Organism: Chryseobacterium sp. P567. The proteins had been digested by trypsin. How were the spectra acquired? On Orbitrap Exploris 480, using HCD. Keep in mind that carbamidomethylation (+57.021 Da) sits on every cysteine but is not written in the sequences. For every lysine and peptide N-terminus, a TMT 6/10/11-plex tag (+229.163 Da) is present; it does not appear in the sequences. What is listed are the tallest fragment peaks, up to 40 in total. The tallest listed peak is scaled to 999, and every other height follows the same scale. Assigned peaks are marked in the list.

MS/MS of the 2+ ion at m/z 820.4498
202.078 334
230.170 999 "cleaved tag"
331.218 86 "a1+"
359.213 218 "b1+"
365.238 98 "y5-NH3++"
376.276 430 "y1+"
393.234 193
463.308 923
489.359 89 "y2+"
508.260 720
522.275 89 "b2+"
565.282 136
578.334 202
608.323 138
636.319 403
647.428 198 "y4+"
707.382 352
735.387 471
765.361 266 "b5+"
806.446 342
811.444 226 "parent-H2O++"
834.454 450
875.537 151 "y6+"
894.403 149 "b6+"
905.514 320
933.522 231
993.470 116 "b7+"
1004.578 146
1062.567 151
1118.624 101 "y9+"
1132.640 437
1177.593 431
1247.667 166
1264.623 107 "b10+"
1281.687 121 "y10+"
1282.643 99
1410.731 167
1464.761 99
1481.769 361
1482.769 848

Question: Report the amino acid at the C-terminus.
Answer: K = lysine.

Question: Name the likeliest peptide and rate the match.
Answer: EYGADEVGTLK
Probability correct: 0.99
Other contenders: none found

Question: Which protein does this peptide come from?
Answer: Elongation factor 4 (lepA, A0A411DS79, Chryseobacterium indologenes), residues 230 to 240; it is shared, with other genes numbering 1.

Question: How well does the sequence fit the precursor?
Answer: The computed m/z is 820.4508; the error is therefore -1.2 ppm.